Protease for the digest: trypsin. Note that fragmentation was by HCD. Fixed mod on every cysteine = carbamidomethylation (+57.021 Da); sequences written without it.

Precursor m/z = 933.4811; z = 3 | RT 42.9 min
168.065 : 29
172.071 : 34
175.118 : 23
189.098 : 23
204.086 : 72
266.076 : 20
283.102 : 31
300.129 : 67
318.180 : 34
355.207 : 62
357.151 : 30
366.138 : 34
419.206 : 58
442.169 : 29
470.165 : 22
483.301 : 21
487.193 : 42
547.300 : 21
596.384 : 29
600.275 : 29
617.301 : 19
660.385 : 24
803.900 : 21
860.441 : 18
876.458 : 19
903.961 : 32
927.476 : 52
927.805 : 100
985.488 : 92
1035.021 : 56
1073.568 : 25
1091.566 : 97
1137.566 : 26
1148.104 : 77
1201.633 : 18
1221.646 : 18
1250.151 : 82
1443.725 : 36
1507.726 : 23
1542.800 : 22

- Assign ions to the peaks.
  {"y1 +R": 175.12, "y3 +PM[Oxidation]": 419.21, "y4 +K": 547.30, "y5 +I": 660.39, "y9": 1137.57, "y12 +NQQ": 1507.73, "y13++ +V": 803.90, "y14++ +L": 860.44, "y15++ +S": 903.96, "y16++ +Y": 985.49, "y17++ +V": 1035.02, "y18++ +L": 1091.57, "y19++ +I": 1148.10, "y20++ +F": 1221.65, "y21++ +G": 1250.15, "y22+++ +Q": 876.46, "b2 +NG": 172.07, "b3 +Q": 300.13, "b4 +G": 357.15, "b6 +FI": 617.30, "y3-CH4SO": 355.21, "y4-CH4SO": 483.30, "y5-CH4SO": 596.38, "y9-CH4SO": 1073.57, "y10-CH4SO": 1201.63, "y12-CH4SO": 1443.73, "y13-CH4SO": 1542.80, "b3-NH3": 283.10, "b5-NH3": 487.19, "b6-NH3": 600.28, "precursor-H2O+++": 927.48, "precursor-NH3+++": 927.81, "int(GFI)": 318.18}

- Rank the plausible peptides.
  NGQGFILVYSLVNQQSFQDIKPM[Oxidation]R
Reliability: high, 99%
Alternatives: none found